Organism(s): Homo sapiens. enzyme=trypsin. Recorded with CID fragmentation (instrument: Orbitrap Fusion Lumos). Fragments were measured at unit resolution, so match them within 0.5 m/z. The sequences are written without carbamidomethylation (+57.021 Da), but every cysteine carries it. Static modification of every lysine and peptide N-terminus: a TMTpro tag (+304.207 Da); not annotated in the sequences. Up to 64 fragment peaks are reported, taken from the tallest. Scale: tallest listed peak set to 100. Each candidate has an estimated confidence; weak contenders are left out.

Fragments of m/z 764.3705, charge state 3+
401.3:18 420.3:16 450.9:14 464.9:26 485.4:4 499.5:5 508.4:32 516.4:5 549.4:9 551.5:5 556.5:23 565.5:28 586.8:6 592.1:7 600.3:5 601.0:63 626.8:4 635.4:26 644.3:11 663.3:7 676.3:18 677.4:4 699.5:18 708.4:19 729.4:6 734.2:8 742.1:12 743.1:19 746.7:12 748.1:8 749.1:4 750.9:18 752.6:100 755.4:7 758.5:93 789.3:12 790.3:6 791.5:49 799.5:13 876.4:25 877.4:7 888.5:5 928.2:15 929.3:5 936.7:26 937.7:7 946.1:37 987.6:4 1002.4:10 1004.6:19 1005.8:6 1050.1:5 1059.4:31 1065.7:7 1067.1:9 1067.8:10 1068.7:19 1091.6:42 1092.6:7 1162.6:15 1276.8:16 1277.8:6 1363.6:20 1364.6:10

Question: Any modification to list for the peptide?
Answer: No, there is none to report.

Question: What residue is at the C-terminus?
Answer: R, that is, arginine.

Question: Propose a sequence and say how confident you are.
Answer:
1. DENQHSNASQSLCDIIR 99%

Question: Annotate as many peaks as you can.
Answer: 758.5 (precursor-H2O+++), 601.0 (b8++), 791.5 (b4), 1091.6 (y9), 946.1 (b14++), 508.4 (b6++), 1059.4 (b16++), 565.5 (b7++), 464.9 (b5++), 635.4 (a3 or b9-H2O++), 936.7 (y16++), 876.4 (y7), 1363.6 (y12), 743.1 (b11-H2O++), 1004.6 (y8), 708.4 (b10++), 699.5 (b10-H2O++), 676.3 (y5), 750.9 (y13++), 401.3 (y3), 420.3 (b1), 1276.8 (y11), 1162.6 (y10), 799.5 (b12-H2O++), 742.1 (y13-H2O++), 789.3 (y6), 644.3 (b9++), 1364.6 (y12 M+1), 1002.4 (b15++), 549.4 (b2), 1092.6 (y9 M+1), 877.4 (y7 M+1), 663.3 (b3), 1277.8 (y11 M+1), 790.3 (y6 M+1), 516.4 (y4), 888.5 (b13++), 1050.1 (b16-H2O++), 677.4 (y5 M+1)

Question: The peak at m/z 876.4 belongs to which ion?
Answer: At m/z 876.4 the ion is y7, which denotes the last 7 residues (SLCDIIR), charge 1+.

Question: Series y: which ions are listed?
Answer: y3, y4, y5, y6, y7, y8, y9, y10, y11, y12, y13 and y16.

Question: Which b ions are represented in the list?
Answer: b1, b2, b3, b4, b5, b6, b7, b8, b9, b10, b13, b14, b15 and b16.

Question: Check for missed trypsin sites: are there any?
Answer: No site was missed.